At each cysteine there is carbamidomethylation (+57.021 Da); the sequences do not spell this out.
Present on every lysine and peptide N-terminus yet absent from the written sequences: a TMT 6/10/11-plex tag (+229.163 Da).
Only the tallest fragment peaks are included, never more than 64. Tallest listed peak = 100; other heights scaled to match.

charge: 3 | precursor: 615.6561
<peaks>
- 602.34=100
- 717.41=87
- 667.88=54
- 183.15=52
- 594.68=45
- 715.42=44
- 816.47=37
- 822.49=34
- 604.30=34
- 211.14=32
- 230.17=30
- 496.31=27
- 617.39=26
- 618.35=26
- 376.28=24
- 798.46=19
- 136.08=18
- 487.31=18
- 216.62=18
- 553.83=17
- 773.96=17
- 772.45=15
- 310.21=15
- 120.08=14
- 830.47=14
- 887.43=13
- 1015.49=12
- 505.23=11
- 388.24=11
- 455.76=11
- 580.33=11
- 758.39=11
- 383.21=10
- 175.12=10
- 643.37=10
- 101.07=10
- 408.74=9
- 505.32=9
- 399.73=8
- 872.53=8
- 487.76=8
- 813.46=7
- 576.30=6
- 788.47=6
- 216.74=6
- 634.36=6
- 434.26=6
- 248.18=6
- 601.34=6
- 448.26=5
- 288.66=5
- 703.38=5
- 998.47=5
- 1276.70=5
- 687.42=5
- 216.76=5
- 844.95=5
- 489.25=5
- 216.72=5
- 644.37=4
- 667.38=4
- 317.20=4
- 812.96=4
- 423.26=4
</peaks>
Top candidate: DCVLLQEDFLAHR, 0.90
Mods: only the fixed ones
Monoisotopic mass: 1843.9454 Da
Error: +0.6 ppm
Explained intensity: 18%
Bonds covered: 8 of 12
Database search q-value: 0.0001
Protein: RIKEN cDNA 2510039O18 gene like (2510039O18Rikl, A0A8I5ZM35)
Location: 184-196
Organism: Rattus norvegicus
Precursor neutral mass: 1843.946 Da
Assignments:
m/z 101.07: immonium Q
m/z 120.08: immonium F
m/z 175.12: y(1)
m/z 230.17: whole tag
m/z 317.20: a(1)
m/z 383.21: y(3)
m/z 505.23: b(2)
m/z 576.30: a(3)
m/z 604.30: b(3)
m/z 643.37: y(5)
m/z 758.39: y(6)
m/z 830.47: b(5)
m/z 887.43: y(7)
m/z 998.47: y(8)-NH3
m/z 1015.49: y(8)
Likely interfering peptide: SAVDLTPIVVEDKEEK, charge 4, m/z 615.61; its peaks: y(1) 376.28, b(2) 388.24, b(3) 487.31, y(2) 505.32, b(4) 602.34, y(3) 634.36, b(5) 715.42, b(6) 816.47

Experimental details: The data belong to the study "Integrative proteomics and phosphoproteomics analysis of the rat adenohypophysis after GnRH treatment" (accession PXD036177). The specimen is from Rattus norvegicus. The sample: material: adenohypophysis; multiplexed conditions: negative control and GnRH (gonadorelin) treated. Enzymatic digestion was performed using trypsin. Note that the data were acquired on Q Exactive HF with HCD fragmentation.